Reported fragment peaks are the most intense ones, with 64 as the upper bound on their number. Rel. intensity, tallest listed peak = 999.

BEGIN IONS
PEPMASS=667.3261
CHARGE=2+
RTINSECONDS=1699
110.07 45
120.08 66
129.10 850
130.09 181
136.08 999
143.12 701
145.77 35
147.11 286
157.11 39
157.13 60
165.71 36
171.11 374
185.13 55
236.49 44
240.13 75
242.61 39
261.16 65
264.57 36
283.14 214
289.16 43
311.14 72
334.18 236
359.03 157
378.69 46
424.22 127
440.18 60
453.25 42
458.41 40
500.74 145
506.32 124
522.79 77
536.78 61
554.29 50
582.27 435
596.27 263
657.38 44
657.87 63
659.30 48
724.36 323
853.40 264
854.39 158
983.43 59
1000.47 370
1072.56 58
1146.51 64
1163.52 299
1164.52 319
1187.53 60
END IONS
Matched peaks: [(147.11, "y1"), (261.16, "y2"), (424.22, "y3"), (596.27, "y5"), (724.36, "y6"), (853.40, "y7"), (1000.47, "y8"), (500.74, "y8^2"), (582.27, "y9^2"), (171.11, "b2"), (334.18, "b3"), (1187.53, "b10"), (129.10, "y1-H2O"), (130.09, "y1-NH3"), (1146.51, "y9-NH3"), (143.12, "a2"), (283.14, "int(YF-CO)"), (311.14, "int(YF)"), (440.18, "int(YFE)"), (120.08, "Imm-F"), (136.08, "Imm-Y")]
Proposed peptide: AVYFEKGDYNK
Probability correct: 99%
Modified residues: none
Calculated monoisotopic mass: 1332.6350 Da
Precursor mass error: +2.0 ppm
Share of listed intensity explained: 74%
Protein match: Stress-induced-phosphoprotein 1 (STIP1, P31948)
Protein's organism: Homo sapiens
Neutral mass: 1332.638 Da
Order taken from the database: A1-V2, G7-D8

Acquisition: The biological material was derived from Homo sapiens. Sample conditions: strain: SUP-B15; material: cells; extract: HLA class I bound peptides (immunoprecipitation); method: Q Exactive. Fragmentation method: HCD.